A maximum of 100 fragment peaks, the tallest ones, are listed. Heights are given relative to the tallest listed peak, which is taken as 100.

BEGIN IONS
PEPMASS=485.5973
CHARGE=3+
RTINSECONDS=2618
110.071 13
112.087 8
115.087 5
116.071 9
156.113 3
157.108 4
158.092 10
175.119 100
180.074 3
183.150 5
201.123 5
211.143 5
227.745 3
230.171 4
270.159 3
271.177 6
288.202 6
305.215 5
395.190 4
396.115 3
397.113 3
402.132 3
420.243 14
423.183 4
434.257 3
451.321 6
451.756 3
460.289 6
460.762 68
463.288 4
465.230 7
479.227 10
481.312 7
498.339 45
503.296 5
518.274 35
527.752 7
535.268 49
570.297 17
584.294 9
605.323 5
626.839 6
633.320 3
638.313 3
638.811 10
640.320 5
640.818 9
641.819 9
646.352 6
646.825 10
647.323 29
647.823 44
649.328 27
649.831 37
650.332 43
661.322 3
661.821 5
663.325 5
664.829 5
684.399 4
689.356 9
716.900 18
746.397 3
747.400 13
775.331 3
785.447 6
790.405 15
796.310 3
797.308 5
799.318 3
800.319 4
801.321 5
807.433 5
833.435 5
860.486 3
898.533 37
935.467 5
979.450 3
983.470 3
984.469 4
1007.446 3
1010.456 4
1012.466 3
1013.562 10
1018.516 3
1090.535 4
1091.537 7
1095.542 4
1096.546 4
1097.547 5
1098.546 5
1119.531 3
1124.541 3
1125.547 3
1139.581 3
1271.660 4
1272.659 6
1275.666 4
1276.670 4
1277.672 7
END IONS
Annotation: y1 = 175.119, y2 = 288.202, y4 = 498.339, y7 = 807.433, y8++ = 460.762, y9++ = 518.274, b1 = 420.243, b2 = 535.268, y1-H2O = 157.108, y1-NH3 = 158.092, y2-NH3 = 271.177, y4-NH3 = 481.312, y6-NH3 = 689.356, y7-NH3 = 790.405, y8-H2O++ = 451.756, y9-NH3 = 1018.516, int. ITGE[Cation:Na] = 423.183, immonium R-NH3 = 112.087, intact tag = 305.215
ID: [TMTpro]-DDITGEPLIR plus a sodium ion in place of a proton (+21.982 Da), site not determined [probable]
Observed mass: 1453.770 Da

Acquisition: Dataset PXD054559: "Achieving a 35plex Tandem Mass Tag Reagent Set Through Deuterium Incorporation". Sample: Homo sapiens. Protein digestion was performed with trypsin. Fragmentation mode: HCD.